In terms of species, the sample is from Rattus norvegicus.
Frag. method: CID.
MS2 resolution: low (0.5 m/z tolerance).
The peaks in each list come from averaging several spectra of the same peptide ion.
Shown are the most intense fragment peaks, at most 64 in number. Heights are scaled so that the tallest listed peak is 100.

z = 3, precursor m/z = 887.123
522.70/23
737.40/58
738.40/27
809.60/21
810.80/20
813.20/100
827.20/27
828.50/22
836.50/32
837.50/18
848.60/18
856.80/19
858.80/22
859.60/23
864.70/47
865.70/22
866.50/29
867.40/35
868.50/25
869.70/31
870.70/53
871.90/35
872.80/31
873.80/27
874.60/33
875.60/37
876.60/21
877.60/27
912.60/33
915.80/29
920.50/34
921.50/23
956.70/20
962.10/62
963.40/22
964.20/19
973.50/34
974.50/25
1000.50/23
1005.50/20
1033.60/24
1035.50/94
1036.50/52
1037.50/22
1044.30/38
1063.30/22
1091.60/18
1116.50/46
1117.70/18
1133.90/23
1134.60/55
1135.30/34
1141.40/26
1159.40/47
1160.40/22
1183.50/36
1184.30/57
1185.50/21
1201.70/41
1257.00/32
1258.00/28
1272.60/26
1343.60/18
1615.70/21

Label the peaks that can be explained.
737.40 is y6, 836.50 is y7, 973.50 is y8, 522.70 is y9^2, 1159.40 is y10, 1272.60 is y11, 1343.60 is y12, 813.20 is y15^2, 870.70 is y16^2, 920.50 is b8, 1035.50 is b9, 1615.70 is b15, 912.60 is b17^2, 962.10 is b18^2, 1005.50 is b19^2, 1183.50 is b22^2, 1257.00 is b23^2, 738.40 is y6 isotope, 837.50 is y7 isotope, 921.50 is b8 isotope, 974.50 is y8 isotope, 1036.50 is b9 isotope, 1160.40 is y10 isotope

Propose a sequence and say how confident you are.
RAAVYLMDDPLAALDAHVSQEVFK
Estimated confidence: 99%
Other contenders: -

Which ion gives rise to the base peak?
The signal at m/z 813.20 is annotated y15^2: the last 15 residues (PLAALDAHVSQEVFK), charge 2+.

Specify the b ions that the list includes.
b8, b9, b15, b17, b18, b19, b22 and b23.